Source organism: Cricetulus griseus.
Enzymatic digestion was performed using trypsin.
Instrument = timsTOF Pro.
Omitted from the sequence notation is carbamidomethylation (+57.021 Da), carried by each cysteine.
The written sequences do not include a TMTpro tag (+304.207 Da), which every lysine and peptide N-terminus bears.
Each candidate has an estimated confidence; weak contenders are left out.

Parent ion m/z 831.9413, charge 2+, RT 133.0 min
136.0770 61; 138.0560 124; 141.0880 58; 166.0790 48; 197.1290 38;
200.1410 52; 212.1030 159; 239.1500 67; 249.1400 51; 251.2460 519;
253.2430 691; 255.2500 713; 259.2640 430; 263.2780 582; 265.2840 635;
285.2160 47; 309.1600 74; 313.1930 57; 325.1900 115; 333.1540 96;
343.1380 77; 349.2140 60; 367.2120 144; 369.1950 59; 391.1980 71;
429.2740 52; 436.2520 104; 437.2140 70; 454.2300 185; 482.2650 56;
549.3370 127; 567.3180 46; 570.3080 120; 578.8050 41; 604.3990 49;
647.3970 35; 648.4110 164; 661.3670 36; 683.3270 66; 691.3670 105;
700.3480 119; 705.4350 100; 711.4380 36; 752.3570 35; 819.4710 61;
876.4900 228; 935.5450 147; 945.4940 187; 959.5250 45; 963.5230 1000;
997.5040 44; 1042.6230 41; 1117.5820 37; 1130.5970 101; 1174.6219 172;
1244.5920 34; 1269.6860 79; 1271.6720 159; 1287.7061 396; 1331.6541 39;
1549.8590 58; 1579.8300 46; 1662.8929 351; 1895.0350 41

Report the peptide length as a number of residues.
The peptide is 13 residues long.

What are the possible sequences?
MIVGNGSPNLELD [firm, 99%]

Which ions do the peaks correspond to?
963.5230 b7, 1287.7061 b10, 876.4900 b6, 454.2300 internal PNLE, 1174.6219 b9, 648.4110 b3, 549.3370 b2, 700.3480 y6, 436.2520 b1, 705.4350 b4, 1269.6860 b10-H2O, 683.3270 y6-NH3, 819.4710 b5

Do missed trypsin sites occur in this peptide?
Missed sites: 0.

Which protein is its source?
Glycerol-3-phosphate acyltransferase 3 (Gpat3, G3IK30), residues 426 to 438; it is shared, with other genes numbering 2.